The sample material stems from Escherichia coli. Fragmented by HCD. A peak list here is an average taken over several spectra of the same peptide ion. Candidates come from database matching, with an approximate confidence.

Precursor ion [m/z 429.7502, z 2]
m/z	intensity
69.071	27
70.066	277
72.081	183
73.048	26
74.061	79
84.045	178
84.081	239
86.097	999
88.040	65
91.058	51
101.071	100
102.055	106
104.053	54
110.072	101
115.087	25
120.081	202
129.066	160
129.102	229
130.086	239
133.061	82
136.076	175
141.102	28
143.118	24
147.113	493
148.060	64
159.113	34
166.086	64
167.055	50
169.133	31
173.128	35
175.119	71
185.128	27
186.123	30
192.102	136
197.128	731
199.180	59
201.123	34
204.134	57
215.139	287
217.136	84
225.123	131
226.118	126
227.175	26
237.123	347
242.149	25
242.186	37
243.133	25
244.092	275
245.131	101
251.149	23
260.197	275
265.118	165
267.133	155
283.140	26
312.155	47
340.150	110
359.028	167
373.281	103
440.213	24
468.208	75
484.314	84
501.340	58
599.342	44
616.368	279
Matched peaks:
84.05  imm. E-H2O
84.08  imm. K-NH3
86.10  imm. L/I
88.04  imm. D
101.07  imm. Q
102.06  a1+
129.10  y1-H2O+
130.09  y1-NH3+
147.11  y1+
215.14  a2+
225.12  b2-H2O+
242.19  y2-H2O+
243.13  b2+
260.20  y2+
340.15  b3-H2O+
373.28  y3+
468.21  b4-H2O+
484.31  y4-NH3+
501.34  y4+
599.34  y5-NH3+
616.37  y5+
Match: EIDQILK
Estimated probability: 99%
Calculated monoisotopic mass: 857.4858 Da | Bond coverage: 5 of 6 | From protein: Bifunctional aspartokinase/homoserine dehydrogenase 2 (metL, P00562) | Order not shown by the fragments: E1-I2